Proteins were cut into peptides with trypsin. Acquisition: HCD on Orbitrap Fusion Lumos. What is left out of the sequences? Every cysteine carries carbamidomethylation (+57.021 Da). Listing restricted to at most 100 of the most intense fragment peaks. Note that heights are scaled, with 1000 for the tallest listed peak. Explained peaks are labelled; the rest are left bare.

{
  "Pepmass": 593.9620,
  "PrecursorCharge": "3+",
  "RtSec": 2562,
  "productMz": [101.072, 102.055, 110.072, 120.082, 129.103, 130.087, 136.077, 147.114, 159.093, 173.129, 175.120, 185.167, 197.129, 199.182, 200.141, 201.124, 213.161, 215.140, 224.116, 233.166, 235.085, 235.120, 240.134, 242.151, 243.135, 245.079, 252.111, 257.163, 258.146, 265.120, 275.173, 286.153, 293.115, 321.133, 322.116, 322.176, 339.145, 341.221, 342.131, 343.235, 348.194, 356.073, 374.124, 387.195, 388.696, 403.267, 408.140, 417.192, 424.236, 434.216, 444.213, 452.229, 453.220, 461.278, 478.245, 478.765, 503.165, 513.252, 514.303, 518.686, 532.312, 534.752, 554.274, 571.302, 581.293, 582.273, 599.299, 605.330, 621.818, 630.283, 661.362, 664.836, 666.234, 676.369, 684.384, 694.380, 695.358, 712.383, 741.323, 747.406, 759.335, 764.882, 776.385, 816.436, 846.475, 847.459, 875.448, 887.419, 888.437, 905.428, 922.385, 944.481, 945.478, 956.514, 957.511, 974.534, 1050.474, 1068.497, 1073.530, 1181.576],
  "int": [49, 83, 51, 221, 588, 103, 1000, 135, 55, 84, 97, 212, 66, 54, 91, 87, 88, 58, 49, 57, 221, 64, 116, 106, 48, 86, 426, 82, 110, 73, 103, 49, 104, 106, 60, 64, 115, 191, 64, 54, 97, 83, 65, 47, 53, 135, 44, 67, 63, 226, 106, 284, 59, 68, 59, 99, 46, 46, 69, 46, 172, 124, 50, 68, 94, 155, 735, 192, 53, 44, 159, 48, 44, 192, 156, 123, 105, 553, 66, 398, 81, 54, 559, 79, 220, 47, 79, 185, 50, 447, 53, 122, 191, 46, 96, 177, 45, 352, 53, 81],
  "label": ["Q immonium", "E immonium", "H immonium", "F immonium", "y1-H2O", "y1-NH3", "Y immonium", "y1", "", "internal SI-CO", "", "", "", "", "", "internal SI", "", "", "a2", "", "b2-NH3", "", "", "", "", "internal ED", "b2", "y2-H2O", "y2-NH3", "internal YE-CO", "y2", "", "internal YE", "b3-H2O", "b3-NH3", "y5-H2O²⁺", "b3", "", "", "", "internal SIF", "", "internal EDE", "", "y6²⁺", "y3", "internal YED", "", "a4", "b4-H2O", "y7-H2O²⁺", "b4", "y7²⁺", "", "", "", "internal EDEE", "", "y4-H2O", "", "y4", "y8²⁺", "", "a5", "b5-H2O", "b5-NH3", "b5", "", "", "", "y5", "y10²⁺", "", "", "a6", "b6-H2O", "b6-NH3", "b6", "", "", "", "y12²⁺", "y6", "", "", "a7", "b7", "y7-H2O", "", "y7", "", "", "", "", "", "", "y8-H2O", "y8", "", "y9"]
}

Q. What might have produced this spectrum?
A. NHSIFLYEDEEKQK, probability 99%
Probable second peptide in the scan: VIQVAAGSSNLK/2 at m/z 593.85, with b2 (213.161), b3 (341.221), y4 (461.278), y6 (605.330), y7 (676.369), y8 (747.406), y9 (846.475), y10 (974.534)